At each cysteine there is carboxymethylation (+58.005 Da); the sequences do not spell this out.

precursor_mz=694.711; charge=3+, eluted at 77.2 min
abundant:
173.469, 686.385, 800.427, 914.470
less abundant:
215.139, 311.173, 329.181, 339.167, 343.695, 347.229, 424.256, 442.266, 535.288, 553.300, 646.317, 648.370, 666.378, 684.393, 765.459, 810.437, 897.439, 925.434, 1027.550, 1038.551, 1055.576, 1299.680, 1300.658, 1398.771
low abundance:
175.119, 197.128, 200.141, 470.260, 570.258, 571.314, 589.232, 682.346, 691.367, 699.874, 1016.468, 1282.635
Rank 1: ELGGITIVGSQINNPNQSIK [good]
PTMs: none
Chemical formula: C89H152N26O31
Intensity explained: 70%
Bond coverage: 9 of 19
Measured neutral mass: 2081.111 Da
Order not fixed by the main ion series: E1-I5, G9-Q11, P15-Q17, S18-K20
Peak annotations: 686.385 (y(6)), 914.470 (y(8)), 800.427 (y(7)), 215.139 (a(2)), 1027.550 (y(9)), 553.300 (b(6)-18), 1299.680 (y(12)), 442.266 (a(5)), 666.378 (b(7)-18), 897.439 (y(8)-17), 311.173 (SQI-18 internal), 1055.576 (b(11)), 339.167 (b(4)-18), 343.695 (y(6)^2+), 347.229 (y(3)), 1038.551 (b(11)-17), 684.393 (b(7)), 329.181 (SQI internal), 765.459 (b(8)-18), 571.314 (b(6)), 699.874 (y(13)^2+), 470.260 (b(5)), 1282.635 (y(12)-17), 691.367 (y(13)-17^2+)

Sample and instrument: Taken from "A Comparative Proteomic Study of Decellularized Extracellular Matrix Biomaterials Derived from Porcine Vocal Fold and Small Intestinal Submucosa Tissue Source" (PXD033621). The sample analysed here came from Sus scrofa. The peptides result from digestion with trypsin. Spectra from Orbitrap Fusion.